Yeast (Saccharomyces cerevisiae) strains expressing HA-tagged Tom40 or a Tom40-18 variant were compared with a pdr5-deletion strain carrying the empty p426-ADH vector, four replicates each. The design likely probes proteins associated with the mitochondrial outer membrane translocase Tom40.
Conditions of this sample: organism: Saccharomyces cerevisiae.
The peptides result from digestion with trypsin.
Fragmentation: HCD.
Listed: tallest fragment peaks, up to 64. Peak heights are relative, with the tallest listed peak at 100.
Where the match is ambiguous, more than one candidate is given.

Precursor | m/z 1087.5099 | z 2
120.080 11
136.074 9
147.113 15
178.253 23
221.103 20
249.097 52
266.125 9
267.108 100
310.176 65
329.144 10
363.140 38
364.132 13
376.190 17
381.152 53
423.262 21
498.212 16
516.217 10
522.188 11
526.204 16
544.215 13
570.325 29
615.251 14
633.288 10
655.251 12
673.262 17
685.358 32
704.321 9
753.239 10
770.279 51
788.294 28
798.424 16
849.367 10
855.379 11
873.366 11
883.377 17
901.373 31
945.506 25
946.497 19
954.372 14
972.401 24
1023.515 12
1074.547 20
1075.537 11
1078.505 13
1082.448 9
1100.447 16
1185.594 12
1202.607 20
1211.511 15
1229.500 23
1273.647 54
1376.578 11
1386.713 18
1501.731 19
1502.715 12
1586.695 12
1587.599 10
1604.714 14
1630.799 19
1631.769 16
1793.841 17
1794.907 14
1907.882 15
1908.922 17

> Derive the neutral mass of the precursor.
2173.005 Da, calculated as (m/z − 1.00728) × 2.

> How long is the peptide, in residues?
17 amino acid residues.

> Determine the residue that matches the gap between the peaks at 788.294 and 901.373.
The peaks are 113.079 apart, matching leucine or isoleucine (L/I) with residue mass 113.084.

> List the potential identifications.
EHNYEDIAQEFIDFIYK (almost certain, 99%)

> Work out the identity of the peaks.
147.113 y1; 310.176 y2; 423.262 y3; 570.325 y4; 685.358 y5; 798.424 y6; 945.506 y7; 1074.547 y8; 1202.607 y9; 1273.647 y10; 1386.713 y11; 1501.731 y12; 1630.799 y13; 1793.841 y14; 1907.882 y15; 267.108 b2; 381.152 b3; 544.215 b4; 673.262 b5; 788.294 b6; 901.373 b7; 972.401 b8; 1100.447 b9; 1229.500 b10; 615.251 b10^2; 1376.578 b11; 1604.714 b13; 1185.594 y9-NH3; 249.097 b2-H2O; 363.140 b3-H2O; 364.132 b3-NH3; 526.204 b4-H2O; 655.251 b5-H2O; 770.279 b6-H2O; 1082.448 b9-H2O; 1211.511 b10-H2O; 1586.695 b13-H2O; 516.217 a4; 873.366 a7; 1078.505 prec-H2O^2; 329.144 internal-AQE; 120.080 imm F; 136.074 imm Y

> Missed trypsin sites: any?
Count: 0.

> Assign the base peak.
The annotation at m/z 267.108 is b2, which stands for the first 2 residues (EH), charge 1+.